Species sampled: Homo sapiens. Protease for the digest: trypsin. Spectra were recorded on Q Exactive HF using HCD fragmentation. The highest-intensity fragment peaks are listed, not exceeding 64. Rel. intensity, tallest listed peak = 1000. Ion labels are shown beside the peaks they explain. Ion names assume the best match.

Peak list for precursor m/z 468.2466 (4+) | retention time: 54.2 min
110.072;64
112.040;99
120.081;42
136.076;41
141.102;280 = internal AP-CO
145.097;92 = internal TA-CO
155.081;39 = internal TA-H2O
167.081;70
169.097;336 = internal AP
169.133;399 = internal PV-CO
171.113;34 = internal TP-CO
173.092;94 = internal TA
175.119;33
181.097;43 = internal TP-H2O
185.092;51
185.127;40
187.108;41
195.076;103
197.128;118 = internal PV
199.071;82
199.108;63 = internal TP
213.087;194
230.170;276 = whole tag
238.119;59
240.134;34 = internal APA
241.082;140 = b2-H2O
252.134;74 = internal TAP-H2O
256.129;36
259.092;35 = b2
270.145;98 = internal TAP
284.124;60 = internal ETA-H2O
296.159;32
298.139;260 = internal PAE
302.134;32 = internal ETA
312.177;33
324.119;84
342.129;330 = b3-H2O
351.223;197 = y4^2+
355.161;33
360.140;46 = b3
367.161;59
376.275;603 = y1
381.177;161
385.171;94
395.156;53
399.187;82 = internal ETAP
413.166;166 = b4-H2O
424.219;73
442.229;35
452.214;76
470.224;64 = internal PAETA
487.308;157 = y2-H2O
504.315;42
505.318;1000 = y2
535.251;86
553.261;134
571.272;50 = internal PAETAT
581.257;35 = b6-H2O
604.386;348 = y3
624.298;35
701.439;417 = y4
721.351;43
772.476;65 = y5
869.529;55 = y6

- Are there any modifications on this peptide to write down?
  Yes: acetylation on the N-terminus and a TMT 6/10/11-plex tag on K16.

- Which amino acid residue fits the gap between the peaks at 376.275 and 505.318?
  The separation is 129.043, consistent with glutamate (E) at residue mass 129.043.

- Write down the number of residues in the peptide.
  16 residues long.

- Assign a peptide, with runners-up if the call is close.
  1. [Acetyl]-SETAPAETATPAPVEK[TMT6plex] (prob. 99%)

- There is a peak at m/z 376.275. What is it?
  The ion y1 accounts for m/z 376.275: the last residue (K), charge 1+.

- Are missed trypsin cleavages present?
  None were missed.